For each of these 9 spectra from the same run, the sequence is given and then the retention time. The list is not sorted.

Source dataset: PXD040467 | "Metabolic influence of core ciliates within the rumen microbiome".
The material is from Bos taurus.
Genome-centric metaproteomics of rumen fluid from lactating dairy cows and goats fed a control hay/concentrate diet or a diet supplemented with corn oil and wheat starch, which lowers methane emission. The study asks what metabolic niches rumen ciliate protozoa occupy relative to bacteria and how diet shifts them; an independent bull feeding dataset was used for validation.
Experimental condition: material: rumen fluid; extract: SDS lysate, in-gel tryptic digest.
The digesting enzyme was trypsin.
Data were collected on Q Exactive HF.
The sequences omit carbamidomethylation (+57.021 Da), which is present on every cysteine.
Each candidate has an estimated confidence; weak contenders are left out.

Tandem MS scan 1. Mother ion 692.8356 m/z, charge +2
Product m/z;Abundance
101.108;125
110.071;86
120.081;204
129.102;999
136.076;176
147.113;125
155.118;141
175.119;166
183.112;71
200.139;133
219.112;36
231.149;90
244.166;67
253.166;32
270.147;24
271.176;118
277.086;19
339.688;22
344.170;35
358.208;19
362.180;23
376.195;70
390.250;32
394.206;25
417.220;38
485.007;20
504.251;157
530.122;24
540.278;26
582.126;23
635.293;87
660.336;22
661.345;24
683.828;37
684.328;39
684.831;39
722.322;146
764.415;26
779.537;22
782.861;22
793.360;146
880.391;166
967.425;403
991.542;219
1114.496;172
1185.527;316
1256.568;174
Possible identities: {"KAAFSSASMSGGAGR": 0.99}
Peak labels:
- y1, 175.119
- y5, 417.220
- y6, 504.251
- y7, 635.293
- y8, 722.322
- y9, 793.360
- y10, 880.391
- y11, 967.425
- y12, 1114.496
- y13, 1185.527
- y14, 1256.568
- b2, 200.139
- b3, 271.176
- b2-NH3, 183.112
- b3-H2O, 253.166
- a1, 101.108
- precursor-H2O^2+, 683.828
- internal AF, 219.112
- imm. F, 120.081
- precursor-H2O^2+ iso1, 684.328
- precursor-H2O^2+ iso2, 684.831
Retention time: 16.3 min

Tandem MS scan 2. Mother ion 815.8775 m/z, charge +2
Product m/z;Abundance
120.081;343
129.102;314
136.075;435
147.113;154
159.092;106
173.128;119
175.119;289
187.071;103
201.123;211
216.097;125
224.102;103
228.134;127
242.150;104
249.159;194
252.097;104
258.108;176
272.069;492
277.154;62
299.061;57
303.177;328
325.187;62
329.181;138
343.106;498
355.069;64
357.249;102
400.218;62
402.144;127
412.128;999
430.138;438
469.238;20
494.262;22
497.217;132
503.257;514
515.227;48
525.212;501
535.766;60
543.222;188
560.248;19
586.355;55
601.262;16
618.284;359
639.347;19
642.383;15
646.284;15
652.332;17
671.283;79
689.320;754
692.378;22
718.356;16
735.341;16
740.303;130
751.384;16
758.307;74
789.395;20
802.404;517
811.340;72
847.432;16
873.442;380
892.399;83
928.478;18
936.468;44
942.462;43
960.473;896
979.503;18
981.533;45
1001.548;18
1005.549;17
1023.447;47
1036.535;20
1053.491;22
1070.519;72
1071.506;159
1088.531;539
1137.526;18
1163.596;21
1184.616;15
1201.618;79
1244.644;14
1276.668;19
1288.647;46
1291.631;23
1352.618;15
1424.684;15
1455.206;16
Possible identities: {"[-17.0265]-QCASLQSAIADAEQR": 0.99}
Peak labels:
- y1, 175.119
- y2, 303.177
- y4, 503.257
- y5, 618.284
- y6, 689.320
- y7, 802.404
- y8, 873.442
- y9, 960.473
- y10, 1088.531
- y11, 1201.618
- y12, 1288.647
- b2, 272.069
- b3, 343.106
- b4, 430.138
- b5, 543.222
- b6, 671.283
- b7, 758.307
- y5-NH3, 601.262
- y9-H2O, 942.462
- y10-H2O, 1070.519
- y10-NH3, 1071.506
- y10-H2O^2+, 535.766
- b4-H2O, 412.128
- b5-H2O, 525.212
- b7-H2O, 740.303
- b8-H2O, 811.340
- a4, 402.144
- a5, 515.227
- internal SL-CO, 173.128
- internal AD, 187.071
- internal SL, 201.123
- internal QS, 216.097
- internal LQ, 242.150
- internal EQ, 258.108
- internal SLQ, 329.181
- internal ASLQ, 400.218
Retention time: 60.0 min

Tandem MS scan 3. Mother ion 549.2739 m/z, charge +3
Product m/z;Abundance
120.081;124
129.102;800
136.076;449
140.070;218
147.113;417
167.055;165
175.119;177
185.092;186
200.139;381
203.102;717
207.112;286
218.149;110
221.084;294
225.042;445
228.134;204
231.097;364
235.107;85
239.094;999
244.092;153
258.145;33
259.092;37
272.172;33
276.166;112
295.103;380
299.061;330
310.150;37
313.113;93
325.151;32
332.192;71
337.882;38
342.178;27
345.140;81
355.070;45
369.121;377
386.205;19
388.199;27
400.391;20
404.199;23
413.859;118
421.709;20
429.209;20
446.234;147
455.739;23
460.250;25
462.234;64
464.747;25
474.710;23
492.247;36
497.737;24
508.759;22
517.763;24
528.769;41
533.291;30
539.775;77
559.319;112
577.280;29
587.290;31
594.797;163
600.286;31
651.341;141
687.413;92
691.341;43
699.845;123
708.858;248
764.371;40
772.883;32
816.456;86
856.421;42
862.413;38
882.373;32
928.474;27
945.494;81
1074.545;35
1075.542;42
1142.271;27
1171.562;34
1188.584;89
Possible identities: {"TENLNEEEKLNNAK": 0.99}
Peak labels:
- y1, 147.113
- y2, 218.149
- y3, 332.192
- y4, 446.234
- y5, 559.319
- y6, 687.413
- y7, 816.456
- y8, 945.494
- y9, 1074.545
- y10, 1188.584
- y10^2+, 594.797
- y11^2+, 651.341
- y13^2+, 772.883
- b2, 231.097
- b3, 345.140
- y1-H2O, 129.102
- y2-H2O, 200.139
- y4-NH3, 429.209
- y8-NH3, 928.474
- y9-H2O^2+, 528.769
- y10-NH3, 1171.562
- y12-NH3^2+, 699.845
- y13-NH3^2+, 764.371
- a2, 203.102
- internal NLN, 342.178
- y9 iso1, 1075.542
Retention time: 16.0 min

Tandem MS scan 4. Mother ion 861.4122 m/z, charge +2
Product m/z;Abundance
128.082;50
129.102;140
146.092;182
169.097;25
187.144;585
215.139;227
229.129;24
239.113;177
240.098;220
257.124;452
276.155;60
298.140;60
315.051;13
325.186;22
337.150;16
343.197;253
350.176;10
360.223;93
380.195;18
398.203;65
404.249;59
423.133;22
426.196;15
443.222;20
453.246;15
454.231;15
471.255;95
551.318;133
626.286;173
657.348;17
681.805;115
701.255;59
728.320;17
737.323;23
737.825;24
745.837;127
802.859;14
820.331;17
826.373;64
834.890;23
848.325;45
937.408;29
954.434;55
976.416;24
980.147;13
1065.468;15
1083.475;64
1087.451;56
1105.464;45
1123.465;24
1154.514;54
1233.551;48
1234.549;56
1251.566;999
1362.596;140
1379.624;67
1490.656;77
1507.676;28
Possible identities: {"TIQQPAEQCDFKEK": 0.99}
Peak labels:
- y2, 276.155
- y3, 404.249
- y4, 551.318
- y6, 826.373
- y7, 954.434
- y8, 1083.475
- y9, 1154.514
- y10, 1251.566
- y10^2+, 626.286
- y11, 1379.624
- y12, 1507.676
- b2, 215.139
- b3, 343.197
- b4, 471.255
- y1-H2O, 129.102
- y7-NH3, 937.408
- y8-H2O, 1065.468
- y10-H2O, 1233.551
- y10-NH3, 1234.549
- y11-NH3, 1362.596
- y11-NH3^2+, 681.805
- y12-NH3, 1490.656
- y12-NH3^2+, 745.837
- b3-H2O, 325.186
- b4-H2O, 453.246
- b4-NH3, 454.231
- a2, 187.144
- internal PA, 169.097
- internal QQ-CO, 229.129
- internal QQ, 257.124
- internal PAE, 298.140
- internal CDF, 423.133
- internal QPAE, 426.196
- internal PAEQCD, 701.255
Retention time: 17.2 min

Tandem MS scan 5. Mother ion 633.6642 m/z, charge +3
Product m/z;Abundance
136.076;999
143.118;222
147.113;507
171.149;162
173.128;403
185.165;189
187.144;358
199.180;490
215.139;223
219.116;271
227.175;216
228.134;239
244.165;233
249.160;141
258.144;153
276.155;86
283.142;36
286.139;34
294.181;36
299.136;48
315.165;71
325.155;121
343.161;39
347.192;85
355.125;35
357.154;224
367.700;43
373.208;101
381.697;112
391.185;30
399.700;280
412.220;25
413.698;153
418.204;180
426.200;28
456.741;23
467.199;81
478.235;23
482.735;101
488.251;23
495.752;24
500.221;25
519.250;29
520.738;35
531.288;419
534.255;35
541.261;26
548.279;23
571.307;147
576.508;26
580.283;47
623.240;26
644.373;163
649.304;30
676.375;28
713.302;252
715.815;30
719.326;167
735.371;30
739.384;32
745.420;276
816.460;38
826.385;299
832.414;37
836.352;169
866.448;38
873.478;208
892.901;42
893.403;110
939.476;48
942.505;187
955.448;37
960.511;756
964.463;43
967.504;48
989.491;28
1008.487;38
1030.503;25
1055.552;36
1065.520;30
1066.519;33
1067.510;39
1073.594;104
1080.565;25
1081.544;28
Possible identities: {"M[+15.9949]VSQHNLISGATLINER": 0.98}
Peak labels:
- y3, 418.204
- y4, 531.288
- y5, 644.373
- y6, 745.420
- y7, 816.460
- y8, 873.478
- y9, 960.511
- y10, 1073.594
- b6, 713.302
- b6^2+, 357.154
- b7, 826.385
- b7^2+, 413.698
- b8, 939.476
- y9-H2O, 942.505
- b6-CH4SO, 649.304
- b9-H2O, 1008.487
- b10-H2O, 1065.520
- a2, 219.116
- internal ISG, 258.144
- internal VSQ, 315.165
- internal SQHN, 467.199
- b10-H2O iso1, 1066.519
Retention time: 34.9 min

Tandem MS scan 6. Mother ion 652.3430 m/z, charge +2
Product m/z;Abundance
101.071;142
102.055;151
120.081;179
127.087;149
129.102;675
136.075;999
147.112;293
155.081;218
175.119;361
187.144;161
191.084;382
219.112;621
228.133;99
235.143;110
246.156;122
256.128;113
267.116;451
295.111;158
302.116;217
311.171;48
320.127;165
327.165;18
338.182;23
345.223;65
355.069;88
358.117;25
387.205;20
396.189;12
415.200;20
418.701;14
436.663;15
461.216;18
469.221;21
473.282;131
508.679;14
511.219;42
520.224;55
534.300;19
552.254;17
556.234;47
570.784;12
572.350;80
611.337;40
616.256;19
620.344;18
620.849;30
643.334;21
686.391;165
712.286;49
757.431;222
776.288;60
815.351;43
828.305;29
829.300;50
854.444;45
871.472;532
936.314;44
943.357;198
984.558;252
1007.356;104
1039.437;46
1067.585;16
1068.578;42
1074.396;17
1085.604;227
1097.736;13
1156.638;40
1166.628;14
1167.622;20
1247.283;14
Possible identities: {"M[+15.9949]ATLNANVQVAR": 0.99}
Peak labels:
- y1, 175.119
- y2, 246.156
- y3, 345.223
- y4, 473.282
- y5, 572.350
- y6, 686.391
- y7, 757.431
- y8, 871.472
- y9, 984.558
- y10, 1085.604
- y11, 1156.638
- b3, 320.127
- y8-NH3, 854.444
- y10-H2O, 1067.585
- y10-NH3, 1068.578
- y10-H2O^2+, 534.300
- b2-CH4SO, 155.081
- b3-CH4SO, 256.128
- b3-H2O, 302.116
- b4-H2O, 415.200
- a2, 191.084
- precursor-CH4SO^2+, 620.344
- precursor-H2O^2+, 643.334
- imm. Q, 101.071
Retention time: 22.5 min

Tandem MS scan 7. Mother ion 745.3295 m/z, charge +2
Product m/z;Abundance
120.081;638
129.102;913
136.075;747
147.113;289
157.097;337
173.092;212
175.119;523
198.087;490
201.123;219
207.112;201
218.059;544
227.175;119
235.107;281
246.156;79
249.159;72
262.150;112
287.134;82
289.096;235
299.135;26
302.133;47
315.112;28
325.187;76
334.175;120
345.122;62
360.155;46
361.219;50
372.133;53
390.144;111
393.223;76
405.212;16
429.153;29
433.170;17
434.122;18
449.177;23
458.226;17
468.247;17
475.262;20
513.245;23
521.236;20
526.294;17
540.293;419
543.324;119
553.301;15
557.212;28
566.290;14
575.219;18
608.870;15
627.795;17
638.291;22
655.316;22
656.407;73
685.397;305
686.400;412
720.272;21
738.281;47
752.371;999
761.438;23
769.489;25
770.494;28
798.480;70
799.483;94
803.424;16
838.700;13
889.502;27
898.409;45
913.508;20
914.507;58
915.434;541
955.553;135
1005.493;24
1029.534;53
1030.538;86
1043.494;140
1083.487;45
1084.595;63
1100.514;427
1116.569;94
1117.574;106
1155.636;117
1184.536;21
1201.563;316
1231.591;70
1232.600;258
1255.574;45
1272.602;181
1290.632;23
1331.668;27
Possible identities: {"GCATGQYPDFFAR": 0.99}
Peak labels:
- y1, 175.119
- y2, 246.156
- y3, 393.223
- y4, 540.293
- y5, 655.316
- y6, 752.371
- y7, 915.434
- y7^2+, 458.226
- y8, 1043.494
- y9, 1100.514
- y10, 1201.563
- y11, 1272.602
- b2, 218.059
- b3, 289.096
- b4, 390.144
- b6, 575.219
- b7, 738.281
- y5-NH3, 638.291
- y7-NH3, 898.409
- y8-H2O^2+, 513.245
- y9-NH3, 1083.487
- y10-NH3, 1184.536
- y11-NH3, 1255.574
- y11-H2O^2+, 627.795
- b4-H2O, 372.133
- b5-H2O, 429.153
- b6-H2O, 557.212
- b7-H2O, 720.272
- internal AT, 173.092
- internal TGQ, 287.134
- internal PDF, 360.155
- imm. F, 120.081
- imm. Y, 136.075
Retention time: 46.0 min

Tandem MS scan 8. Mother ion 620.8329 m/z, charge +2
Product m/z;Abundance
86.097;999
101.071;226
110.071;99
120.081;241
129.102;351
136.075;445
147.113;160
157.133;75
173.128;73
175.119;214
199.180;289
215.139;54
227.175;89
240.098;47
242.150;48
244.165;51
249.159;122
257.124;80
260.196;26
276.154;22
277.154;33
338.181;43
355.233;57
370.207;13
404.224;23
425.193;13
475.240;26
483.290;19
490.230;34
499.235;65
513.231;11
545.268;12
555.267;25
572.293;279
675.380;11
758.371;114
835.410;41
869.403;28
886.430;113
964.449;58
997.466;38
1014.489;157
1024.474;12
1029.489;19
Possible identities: {"IIQQWPHYR": 0.99}
Peak labels:
- y1, 175.119
- y2, 338.181
- y3, 475.240
- y4, 572.293
- y5, 758.371
- y6, 886.430
- y7, 1014.489
- b2, 227.175
- b3, 355.233
- b4, 483.290
- y4-NH3, 555.267
- y6-NH3, 869.403
- y7-NH3, 997.466
- y7-NH3^2+, 499.235
- a2, 199.180
- internal IQ, 242.150
- internal QQ, 257.124
- internal IQQ, 370.207
- imm. L/I, 86.097
- imm. Q, 101.071
- imm. H, 110.071
- imm. Y, 136.075
Retention time: 25.8 min

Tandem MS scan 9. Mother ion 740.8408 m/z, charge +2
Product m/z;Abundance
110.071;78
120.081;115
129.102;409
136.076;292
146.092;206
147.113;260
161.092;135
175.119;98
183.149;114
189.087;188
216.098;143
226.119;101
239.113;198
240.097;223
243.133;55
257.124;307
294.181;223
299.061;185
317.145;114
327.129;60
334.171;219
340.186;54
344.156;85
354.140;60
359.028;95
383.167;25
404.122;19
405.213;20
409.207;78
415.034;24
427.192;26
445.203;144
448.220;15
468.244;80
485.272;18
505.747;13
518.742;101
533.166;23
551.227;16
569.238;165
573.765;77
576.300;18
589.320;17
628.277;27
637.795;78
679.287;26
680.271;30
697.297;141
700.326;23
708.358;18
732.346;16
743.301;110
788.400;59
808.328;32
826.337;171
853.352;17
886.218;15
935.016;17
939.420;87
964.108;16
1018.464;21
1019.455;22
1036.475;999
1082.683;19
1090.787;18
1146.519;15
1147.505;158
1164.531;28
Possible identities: {"TSQQPLEQCDFK": 0.99}
Peak labels:
- y1, 147.113
- y2, 294.181
- y3, 409.207
- y4, 569.238
- y5, 697.297
- y6, 826.337
- y7, 939.420
- y8, 1036.475
- y8^2+, 518.742
- y9, 1164.531
- b2, 189.087
- b3, 317.145
- b4, 445.203
- y1-H2O, 129.102
- y4-H2O, 551.227
- y5-H2O, 679.287
- y5-NH3, 680.271
- y6-H2O, 808.328
- y8-H2O, 1018.464
- y8-NH3, 1019.455
- y9-H2O, 1146.519
- y9-NH3, 1147.505
- y9-H2O^2+, 573.765
- y10-H2O^2+, 637.795
- b4-H2O, 427.192
- a2, 161.092
- internal SQ, 216.098
- internal QP, 226.119
- internal LE, 243.133
- internal QQ, 257.124
- internal PLE, 340.186
- internal SQQ, 344.156
- internal QCD, 404.122
- internal QPLE, 468.244
- internal EQCD, 533.166
- internal PLEQC, 628.277
- internal PLEQCD, 743.301
- imm. F, 120.081
Retention time: 23.0 min